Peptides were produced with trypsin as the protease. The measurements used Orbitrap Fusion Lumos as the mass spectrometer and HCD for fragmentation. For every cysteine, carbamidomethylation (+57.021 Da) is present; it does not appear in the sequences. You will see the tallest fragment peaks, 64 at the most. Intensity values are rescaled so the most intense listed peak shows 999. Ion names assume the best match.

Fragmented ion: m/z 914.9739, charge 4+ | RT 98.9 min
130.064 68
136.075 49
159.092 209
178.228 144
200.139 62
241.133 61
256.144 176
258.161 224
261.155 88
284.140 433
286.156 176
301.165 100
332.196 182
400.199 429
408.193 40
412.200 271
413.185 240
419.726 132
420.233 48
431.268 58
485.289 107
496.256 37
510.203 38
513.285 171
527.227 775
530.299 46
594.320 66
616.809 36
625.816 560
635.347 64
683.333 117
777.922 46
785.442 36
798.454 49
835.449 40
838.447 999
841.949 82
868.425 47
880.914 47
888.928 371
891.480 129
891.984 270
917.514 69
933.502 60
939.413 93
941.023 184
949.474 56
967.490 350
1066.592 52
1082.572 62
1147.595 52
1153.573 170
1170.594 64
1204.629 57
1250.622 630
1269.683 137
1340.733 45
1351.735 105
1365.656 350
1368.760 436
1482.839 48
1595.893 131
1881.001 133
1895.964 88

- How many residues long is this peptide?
  31 amino acid residues.

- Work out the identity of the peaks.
  838.447: y8; 527.227: PWQD internal; 1250.622: y11; 625.816: y11²⁺; 284.140: PW internal; 400.199: b3; 888.928: y15²⁺; 967.490: y9; 1365.656: y12; 412.200: PWQ internal; 891.984: b15²⁺+i; 413.185: PWE internal; 258.161: a2; 159.092: Imm-W; 941.023: b16²⁺; 332.196: y4; 286.156: b2; 256.144: PW-CO internal; 513.285: b4; 1153.573: y10; 1881.001: b16; 419.726: y8²⁺; 891.480: b15²⁺; 683.333: y12²⁺; 485.289: a4; 1351.735: b11; 261.155: y3; 841.949: b14²⁺; 594.320: y6; 1082.572: b9; 431.268: y5; 949.474: y9-H2O; 136.075: Imm-Y; 868.425: b7; 530.299: PAYVV internal; 408.193: PFY internal; 496.256: b4-NH3; 616.809: y11-H2O²⁺

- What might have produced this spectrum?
  WVNLPEETLLRPAYVVPWQDPWEPFYVAGGK (99%)

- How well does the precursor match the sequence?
  Expected m/z 914.9699; deviation +4.4 ppm.